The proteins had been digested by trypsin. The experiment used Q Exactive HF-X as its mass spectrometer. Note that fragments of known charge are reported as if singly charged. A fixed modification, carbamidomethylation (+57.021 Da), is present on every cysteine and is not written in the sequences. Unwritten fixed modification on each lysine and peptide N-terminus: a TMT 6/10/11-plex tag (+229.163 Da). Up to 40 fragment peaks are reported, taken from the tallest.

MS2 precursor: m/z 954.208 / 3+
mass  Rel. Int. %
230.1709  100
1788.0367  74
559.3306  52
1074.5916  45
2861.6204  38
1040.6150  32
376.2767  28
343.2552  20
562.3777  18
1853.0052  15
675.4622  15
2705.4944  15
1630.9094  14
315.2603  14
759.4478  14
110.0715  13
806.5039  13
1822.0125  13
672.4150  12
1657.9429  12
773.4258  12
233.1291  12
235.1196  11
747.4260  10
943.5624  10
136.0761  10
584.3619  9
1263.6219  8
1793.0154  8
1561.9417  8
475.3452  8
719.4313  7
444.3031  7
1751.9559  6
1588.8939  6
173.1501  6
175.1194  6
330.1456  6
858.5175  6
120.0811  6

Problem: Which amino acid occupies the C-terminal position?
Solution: It is lysine (K).

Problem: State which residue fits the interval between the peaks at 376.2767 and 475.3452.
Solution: Spacing 99.0685 -> valine (V), residue mass 99.0684.

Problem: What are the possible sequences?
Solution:
* LTDISVTDPEKYPHMLSVK (99%)

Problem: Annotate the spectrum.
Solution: 230.1709: cleaved tag, 559.3306: b3, 1074.5916: b8, 1040.6150: y7, 376.2767: y1, 343.2552: b1, 562.3777: y3, 675.4622: y4, 315.2603: a1, 759.4478: b5, 110.0715: H immonium, 806.5039: y5, 672.4150: b4, 1657.9429: b11, 235.1196: PH internal, 747.4260: PEKY internal, 943.5624: y6, 136.0761: Y immonium, 584.3619: PEK internal, 475.3452: y2, 444.3031: b2, 858.5175: b6